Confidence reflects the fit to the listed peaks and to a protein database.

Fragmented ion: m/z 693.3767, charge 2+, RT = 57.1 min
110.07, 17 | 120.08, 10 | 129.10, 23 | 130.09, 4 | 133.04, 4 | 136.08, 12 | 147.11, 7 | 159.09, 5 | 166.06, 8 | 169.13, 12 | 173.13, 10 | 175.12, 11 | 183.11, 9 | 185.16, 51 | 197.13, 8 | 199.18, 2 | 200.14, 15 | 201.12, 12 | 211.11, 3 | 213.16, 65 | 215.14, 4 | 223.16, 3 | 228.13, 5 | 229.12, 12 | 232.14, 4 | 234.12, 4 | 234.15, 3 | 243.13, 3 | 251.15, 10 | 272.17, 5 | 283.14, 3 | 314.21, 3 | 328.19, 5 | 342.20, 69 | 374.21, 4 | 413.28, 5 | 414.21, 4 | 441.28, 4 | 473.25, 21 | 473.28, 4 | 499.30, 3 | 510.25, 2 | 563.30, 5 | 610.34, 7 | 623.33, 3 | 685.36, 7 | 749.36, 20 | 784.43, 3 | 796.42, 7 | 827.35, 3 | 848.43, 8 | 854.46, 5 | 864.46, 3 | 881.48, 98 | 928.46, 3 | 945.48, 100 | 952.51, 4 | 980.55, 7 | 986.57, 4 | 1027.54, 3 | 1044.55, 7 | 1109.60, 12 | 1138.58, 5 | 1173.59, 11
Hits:
  IVEVPVGEAM(ox)IGR, almost certain
Calculated monoisotopic mass: 1384.7384 Da
Error: +0.3 ppm
Explained intensity: 71%
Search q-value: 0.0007
Observed mass: 1384.739 Da
Order not shown by the fragments: I1-V2, G7-E8, A9-I11
Peaks accounted for:
110.07, 17 = ? | 120.08, 10 = ? | 129.10, 23 = ? | 130.09, 4 = ? | 133.04, 4 = ? | 136.08, 12 = ? | 147.11, 7 = ? | 159.09, 5 = ? | 166.06, 8 = ? | 169.13, 12 = internal-VP-CO | 173.13, 10 = ? | 175.12, 11 = y1 | 183.11, 9 = ? | 185.16, 51 = a2 | 197.13, 8 = internal-VP | 199.18, 2 = ? | 200.14, 15 = ? | 201.12, 12 = internal-VE-CO | 211.11, 3 = internal-VE-H2O | 213.16, 65 = b2 | 215.14, 4 = ? | 223.16, 3 = ? | 228.13, 5 = ? | 229.12, 12 = internal-VE | 232.14, 4 = y2 | 234.12, 4 = ? | 234.15, 3 = ? | 243.13, 3 = ? | 251.15, 10 = ? | 272.17, 5 = ? | 283.14, 3 = ? | 314.21, 3 = a3 | 328.19, 5 = internal-VEV | 342.20, 69 = b3 | 374.21, 4 = ? | 413.28, 5 = ? | 414.21, 4 = ? | 441.28, 4 = ? | 473.25, 21 = y9++ | 473.28, 4 = ? | 499.30, 3 = y5-CH4SO | 510.25, 2 = ? | 563.30, 5 = y5 | 610.34, 7 = ? | 623.33, 3 = ? | 685.36, 7 = y7-CH4SO | 749.36, 20 = y7 | 784.43, 3 = y8-CH4SO | 796.42, 7 = ? | 827.35, 3 = ? | 848.43, 8 = y8 | 854.46, 5 = ? | 864.46, 3 = ? | 881.48, 98 = y9-CH4SO | 928.46, 3 = y9-NH3 | 945.48, 100 = y9 | 952.51, 4 = ? | 980.55, 7 = y10-CH4SO | 986.57, 4 = ? | 1027.54, 3 = ? | 1044.55, 7 = y10 | 1109.60, 12 = y11-CH4SO | 1138.58, 5 = ? | 1173.59, 11 = y11
Likely co-fragmented peptide: IHYFTNYGEGVWHVAQR (3+, m/z 693.01): b2 251.15, y3 374.21, b3 414.21, y4 473.28, y5 610.34, y6 796.42, y8 952.51, y10 1138.58

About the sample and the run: Digestion of the proteins employed trypsin. Instrument = Orbitrap Exploris 480; fragmentation = HCD.